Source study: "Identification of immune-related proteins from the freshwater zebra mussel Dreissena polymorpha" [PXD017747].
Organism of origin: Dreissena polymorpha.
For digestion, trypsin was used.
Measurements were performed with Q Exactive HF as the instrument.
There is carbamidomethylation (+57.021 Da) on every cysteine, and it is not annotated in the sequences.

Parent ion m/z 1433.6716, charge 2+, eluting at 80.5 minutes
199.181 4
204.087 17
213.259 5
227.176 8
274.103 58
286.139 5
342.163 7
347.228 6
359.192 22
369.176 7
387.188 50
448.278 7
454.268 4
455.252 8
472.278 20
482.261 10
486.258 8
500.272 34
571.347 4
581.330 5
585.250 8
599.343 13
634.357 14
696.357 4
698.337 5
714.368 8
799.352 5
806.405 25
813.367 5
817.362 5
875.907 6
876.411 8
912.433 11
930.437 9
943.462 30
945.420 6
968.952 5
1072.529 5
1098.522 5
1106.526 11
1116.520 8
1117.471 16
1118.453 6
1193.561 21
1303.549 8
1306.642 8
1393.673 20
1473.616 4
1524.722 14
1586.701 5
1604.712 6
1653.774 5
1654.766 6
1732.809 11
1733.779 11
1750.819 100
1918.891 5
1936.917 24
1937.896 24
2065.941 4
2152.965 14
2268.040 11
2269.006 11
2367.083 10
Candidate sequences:
  TGDLIVDSEWPEMSLSYHGDWTSLK | 99%
PTMs: none
Chemical formula: C128H188N30O43S
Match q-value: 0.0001
Protein's organism: Dreissena polymorpha
Order not shown by the fragments: T1-D3, G19-D20, S23-K25
Matched peaks: [(199.181, "internal LI-CO"), (227.176, "internal LI"), (274.103, "b3"), (286.139, "internal GDL"), (347.228, "y3"), (359.192, "a4"), (369.176, "b4-H2O"), (387.188, "b4"), (448.278, "y4"), (472.278, "a5"), (482.261, "b5-H2O"), (500.272, "b5"), (571.347, "a6"), (581.330, "b6-H2O"), (599.343, "b6"), (634.357, "y5"), (696.357, "b7-H2O"), (714.368, "b7"), (806.405, "y7"), (875.907, "y15(2+)"), (876.411, "y15(2+) 13C"), (912.433, "b9-H2O"), (930.437, "b9"), (943.462, "y8"), (968.952, "y16(2+)"), (1098.522, "b10-H2O"), (1106.526, "y9"), (1116.520, "b10"), (1193.561, "y10"), (1306.642, "y11"), (1393.673, "y12"), (1524.722, "y13"), (1653.774, "y14"), (1654.766, "y14 13C"), (1732.809, "y15-H2O"), (1733.779, "y15-NH3"), (1750.819, "y15"), (1918.891, "y16-H2O"), (1936.917, "y16"), (2065.941, "y17"), (2152.965, "y18"), (2367.083, "y20")]